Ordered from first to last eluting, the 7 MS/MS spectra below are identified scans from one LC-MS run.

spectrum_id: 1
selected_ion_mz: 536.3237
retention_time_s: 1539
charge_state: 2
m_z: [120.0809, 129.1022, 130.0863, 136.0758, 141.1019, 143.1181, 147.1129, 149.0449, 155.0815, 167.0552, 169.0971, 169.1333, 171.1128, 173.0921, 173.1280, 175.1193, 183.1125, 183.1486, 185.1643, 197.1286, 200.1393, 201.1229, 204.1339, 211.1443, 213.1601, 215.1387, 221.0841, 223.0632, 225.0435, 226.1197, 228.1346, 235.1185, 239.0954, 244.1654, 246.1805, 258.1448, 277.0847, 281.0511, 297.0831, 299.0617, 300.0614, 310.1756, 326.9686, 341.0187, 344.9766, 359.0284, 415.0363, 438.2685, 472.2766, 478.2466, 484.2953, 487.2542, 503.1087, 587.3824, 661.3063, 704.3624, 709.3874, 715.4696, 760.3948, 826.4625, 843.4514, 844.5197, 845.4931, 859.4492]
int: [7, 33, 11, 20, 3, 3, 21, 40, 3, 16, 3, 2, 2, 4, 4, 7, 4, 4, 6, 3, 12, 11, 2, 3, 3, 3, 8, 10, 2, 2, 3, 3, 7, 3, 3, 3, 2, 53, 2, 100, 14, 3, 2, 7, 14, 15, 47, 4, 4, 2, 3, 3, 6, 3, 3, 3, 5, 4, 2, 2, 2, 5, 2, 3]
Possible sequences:
* NLEKVEIVK 90%
Elemental formula: C48H86N12O15 | Precursor mass error: -0.7 ppm | Cleavages seen: 5 of 8 | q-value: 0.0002
Annotation: {"y1-H2O": 129.1022, "y1-NH3": 130.0863, "y1": 147.1129, "a2": 200.1393, "b2": 228.1346, "y2": 246.1805, "y5": 587.3824, "y6": 715.4696, "b7": 826.4625, "y7": 844.5197}

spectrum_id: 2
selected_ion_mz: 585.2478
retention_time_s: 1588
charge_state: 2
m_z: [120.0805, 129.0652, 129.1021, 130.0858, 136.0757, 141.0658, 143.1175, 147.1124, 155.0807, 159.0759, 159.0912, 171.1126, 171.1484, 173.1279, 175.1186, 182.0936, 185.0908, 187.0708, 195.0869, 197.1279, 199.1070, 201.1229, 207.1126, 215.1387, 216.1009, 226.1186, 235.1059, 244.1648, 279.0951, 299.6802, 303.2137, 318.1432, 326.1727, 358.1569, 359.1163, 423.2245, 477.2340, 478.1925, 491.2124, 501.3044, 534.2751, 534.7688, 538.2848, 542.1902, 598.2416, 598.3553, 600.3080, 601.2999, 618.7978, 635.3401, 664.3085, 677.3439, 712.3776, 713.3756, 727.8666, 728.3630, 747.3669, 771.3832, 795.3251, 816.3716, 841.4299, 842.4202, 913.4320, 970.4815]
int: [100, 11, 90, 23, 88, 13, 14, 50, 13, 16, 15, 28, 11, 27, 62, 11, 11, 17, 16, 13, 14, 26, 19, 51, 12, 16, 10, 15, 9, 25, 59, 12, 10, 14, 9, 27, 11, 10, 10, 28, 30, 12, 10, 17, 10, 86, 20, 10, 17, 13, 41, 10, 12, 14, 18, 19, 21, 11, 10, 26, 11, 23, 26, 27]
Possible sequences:
* ADGDFGGIM[+15.9949]DR 90%
Elemental formula: C47H72N14O19S | Precursor mass error: -0.7 ppm | Cleavages seen: 4 of 10 | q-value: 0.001
Annotation: {"imm(F)": 120.0805, "a2": 159.0759, "y1": 175.1186, "b2": 187.0708, "a3": 216.1009, "b4": 359.1163, "y6-CH4SO": 600.3080, "y6": 664.3085}

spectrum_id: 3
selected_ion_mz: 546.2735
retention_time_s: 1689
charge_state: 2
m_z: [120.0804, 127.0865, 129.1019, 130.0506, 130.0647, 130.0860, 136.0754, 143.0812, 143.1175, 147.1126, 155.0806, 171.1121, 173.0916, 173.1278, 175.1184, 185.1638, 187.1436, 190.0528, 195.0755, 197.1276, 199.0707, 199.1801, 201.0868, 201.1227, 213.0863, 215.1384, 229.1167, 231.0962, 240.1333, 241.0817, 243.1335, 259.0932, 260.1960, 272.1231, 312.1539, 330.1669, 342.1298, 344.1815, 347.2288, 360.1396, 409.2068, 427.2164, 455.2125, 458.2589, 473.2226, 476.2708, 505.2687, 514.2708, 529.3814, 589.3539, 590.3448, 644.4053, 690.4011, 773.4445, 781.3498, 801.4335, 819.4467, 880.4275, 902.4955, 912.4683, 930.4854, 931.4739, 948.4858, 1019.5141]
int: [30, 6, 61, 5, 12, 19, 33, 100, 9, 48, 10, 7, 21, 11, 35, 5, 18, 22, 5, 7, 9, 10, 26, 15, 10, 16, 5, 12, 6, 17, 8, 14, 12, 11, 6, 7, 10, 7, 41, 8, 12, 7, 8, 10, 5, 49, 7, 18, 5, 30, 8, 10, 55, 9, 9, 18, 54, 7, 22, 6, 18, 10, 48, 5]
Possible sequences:
* [+42.0106]-M[+15.9949]EEDLIKR 90%
Elemental formula: C45H78N12O17S | Precursor mass error: -0.4 ppm | Cleavages seen: 5 of 7 | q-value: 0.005
Annotation: {"y1": 175.1184, "b1": 190.0528, "precursor-CH4SO^2+": 514.2708, "y4": 529.3814, "y5": 644.4053, "y6": 773.4445, "y7": 902.4955}

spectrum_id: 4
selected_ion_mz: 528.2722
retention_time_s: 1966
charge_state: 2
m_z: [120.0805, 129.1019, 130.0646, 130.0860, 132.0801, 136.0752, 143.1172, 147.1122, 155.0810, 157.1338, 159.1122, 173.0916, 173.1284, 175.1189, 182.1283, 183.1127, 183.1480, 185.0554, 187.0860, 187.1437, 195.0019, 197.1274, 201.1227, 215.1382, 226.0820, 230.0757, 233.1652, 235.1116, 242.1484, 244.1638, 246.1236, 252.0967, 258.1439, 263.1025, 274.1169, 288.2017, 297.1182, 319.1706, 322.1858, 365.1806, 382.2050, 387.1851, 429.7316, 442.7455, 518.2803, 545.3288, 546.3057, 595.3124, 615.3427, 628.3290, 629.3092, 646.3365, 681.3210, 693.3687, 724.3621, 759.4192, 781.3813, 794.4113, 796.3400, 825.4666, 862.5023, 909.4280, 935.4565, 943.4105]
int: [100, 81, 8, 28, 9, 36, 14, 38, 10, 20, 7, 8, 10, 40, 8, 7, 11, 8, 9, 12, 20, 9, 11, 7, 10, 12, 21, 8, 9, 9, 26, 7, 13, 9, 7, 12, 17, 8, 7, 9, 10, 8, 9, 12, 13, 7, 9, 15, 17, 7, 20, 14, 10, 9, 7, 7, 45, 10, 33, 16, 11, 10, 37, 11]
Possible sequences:
* [-17.0265]-QNAIQLEEK 99%
Elemental formula: C45H74N12O17 | Precursor mass error: +0.3 ppm | Cleavages seen: 5 of 8 | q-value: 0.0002
Annotation: {"y1-H2O": 129.1019, "y1-NH3": 130.0860, "y1": 147.1122, "b2": 226.0820, "y2-H2O": 258.1439, "b3": 297.1182, "y3-H2O": 387.1851, "y4": 518.2803, "y5-H2O": 628.3290, "y5-NH3": 629.3092, "y5": 646.3365, "y6": 759.4192, "b8": 909.4280}

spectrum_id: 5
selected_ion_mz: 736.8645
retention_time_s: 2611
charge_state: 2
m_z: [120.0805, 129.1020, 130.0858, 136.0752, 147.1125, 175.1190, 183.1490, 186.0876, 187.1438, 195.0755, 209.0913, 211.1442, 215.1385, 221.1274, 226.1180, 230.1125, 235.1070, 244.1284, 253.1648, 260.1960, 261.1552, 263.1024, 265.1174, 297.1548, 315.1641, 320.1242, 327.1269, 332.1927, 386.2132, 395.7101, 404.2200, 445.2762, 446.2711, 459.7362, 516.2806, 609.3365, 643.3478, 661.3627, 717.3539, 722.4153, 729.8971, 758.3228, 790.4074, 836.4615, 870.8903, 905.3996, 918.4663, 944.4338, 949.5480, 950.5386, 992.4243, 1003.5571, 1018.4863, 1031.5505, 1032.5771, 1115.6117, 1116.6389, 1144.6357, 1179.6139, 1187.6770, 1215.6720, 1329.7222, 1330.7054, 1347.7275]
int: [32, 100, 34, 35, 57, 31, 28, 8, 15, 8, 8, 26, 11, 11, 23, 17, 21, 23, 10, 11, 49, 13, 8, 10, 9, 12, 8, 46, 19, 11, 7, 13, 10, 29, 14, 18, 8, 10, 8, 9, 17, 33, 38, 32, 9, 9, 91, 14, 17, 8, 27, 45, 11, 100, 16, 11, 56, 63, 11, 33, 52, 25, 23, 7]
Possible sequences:
* TQM[+15.9949]M[+15.9949]INIYSIAR 90%
Elemental formula: C62H105N17O20S2 | Precursor mass error: -1.3 ppm | Cleavages seen: 7 of 11 | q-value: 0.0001
Annotation: {"imm(Y)": 136.0752, "y1": 175.1190, "b2": 230.1125, "y4": 446.2711, "y5": 609.3365, "y6": 722.4153, "y7": 836.4615, "y8": 949.5480, "y9-CH4SO": 1032.5771, "y10-CH4SO": 1179.6139}

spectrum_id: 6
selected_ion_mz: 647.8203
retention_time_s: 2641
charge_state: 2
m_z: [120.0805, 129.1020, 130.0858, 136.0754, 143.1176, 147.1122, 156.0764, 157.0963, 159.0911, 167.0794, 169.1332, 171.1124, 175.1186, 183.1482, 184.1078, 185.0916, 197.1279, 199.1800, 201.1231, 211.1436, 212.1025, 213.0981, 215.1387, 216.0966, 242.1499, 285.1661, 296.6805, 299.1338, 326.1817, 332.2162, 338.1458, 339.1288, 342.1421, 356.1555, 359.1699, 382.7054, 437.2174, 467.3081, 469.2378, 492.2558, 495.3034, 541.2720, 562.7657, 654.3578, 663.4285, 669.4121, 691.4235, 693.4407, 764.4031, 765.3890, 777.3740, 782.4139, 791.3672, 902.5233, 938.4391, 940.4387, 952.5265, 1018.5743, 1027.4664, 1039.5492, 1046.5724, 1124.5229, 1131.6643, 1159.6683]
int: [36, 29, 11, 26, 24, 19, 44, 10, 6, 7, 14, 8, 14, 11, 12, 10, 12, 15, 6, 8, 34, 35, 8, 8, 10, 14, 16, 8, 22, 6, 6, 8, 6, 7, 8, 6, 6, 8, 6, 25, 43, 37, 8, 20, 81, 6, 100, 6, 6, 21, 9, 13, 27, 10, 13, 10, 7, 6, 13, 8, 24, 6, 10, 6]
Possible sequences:
* GIPSYWIDSEK 90%
Elemental formula: C60H87N13O19 | Precursor mass error: +1.5 ppm | Cleavages seen: 5 of 10 | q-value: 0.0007
Annotation: {"y1-H2O": 129.1020, "y1-NH3": 130.0858, "imm(Y)": 136.0754, "a2": 143.1176, "y1": 147.1122, "imm(W)": 159.0911, "b2": 171.1124, "y9^2+": 562.7657, "y6": 777.3740, "y7": 940.4387, "y8": 1027.4664, "y9": 1124.5229}
Another precursor seems to contribute: NPFFPSDPYGR/2 at m/z 648.80, with y1 175.1186, b2 212.1025, b3 359.1699, y4 492.2558, y7 791.3672, y8 938.4391

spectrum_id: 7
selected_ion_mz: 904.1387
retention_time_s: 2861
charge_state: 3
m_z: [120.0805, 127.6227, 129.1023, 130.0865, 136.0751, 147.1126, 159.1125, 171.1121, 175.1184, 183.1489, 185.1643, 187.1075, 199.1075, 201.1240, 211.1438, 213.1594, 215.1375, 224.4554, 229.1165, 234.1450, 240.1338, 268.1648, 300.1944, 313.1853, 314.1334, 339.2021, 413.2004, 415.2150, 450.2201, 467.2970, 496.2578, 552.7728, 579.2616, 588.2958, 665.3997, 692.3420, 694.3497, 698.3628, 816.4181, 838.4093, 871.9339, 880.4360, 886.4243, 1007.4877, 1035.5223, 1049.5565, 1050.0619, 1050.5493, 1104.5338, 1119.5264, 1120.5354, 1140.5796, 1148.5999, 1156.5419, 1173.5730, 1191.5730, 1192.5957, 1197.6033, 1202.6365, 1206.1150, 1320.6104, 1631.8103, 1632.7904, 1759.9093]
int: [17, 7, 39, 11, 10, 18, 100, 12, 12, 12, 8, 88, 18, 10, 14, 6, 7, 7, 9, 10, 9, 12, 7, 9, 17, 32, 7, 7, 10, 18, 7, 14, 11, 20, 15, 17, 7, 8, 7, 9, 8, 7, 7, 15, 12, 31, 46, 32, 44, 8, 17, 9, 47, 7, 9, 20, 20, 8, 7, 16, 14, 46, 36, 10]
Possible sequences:
* SVIDPTPLQKPTLESPSEVLEESSK 99%
Elemental formula: C118H196N28O44 | Precursor mass error: -0.6 ppm | Cleavages seen: 15 of 24 | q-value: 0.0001
Annotation: {"y1-H2O": 129.1023, "y1-NH3": 130.0865, "y1": 147.1126, "a2": 159.1125, "internal-PT-CO": 171.1121, "internal-PL-CO": 183.1489, "internal-VI-CO": 185.1643, "b2": 187.1075, "internal-PT": 199.1075, "internal-ID-CO": 201.1240, "internal-PL": 211.1438, "internal-VI": 213.1594, "internal-TL": 215.1375, "internal-ID": 229.1165, "y2": 234.1450, "b3": 300.1944, "internal-DPT": 314.1334, "internal-PLQ": 339.2021, "internal-PSEV": 413.2004, "b4": 415.2150, "y4": 450.2201, "internal-PLQK": 467.2970, "y10^2+": 552.7728, "y5": 579.2616, "internal-PTPLQK": 665.3997, "y6": 692.3420, "y15^2+": 816.4181, "y16-NH3^2+": 871.9339, "y16^2+": 880.4360, "y9": 1007.4877, "y19^2+": 1049.5565, "y19^2+ 13C": 1050.0619, "y10": 1104.5338, "y21^2+": 1148.5999, "y11-H2O": 1173.5730, "y11": 1191.5730, "y22-NH3^2+": 1197.6033, "y22^2+": 1206.1150, "y12": 1320.6104, "y15": 1631.8103, "y16": 1759.9093}

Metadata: Species: Arabidopsis thaliana. Protease: trypsin. Acquisition details: instrument Orbitrap Exploris 480, fragmentation HCD.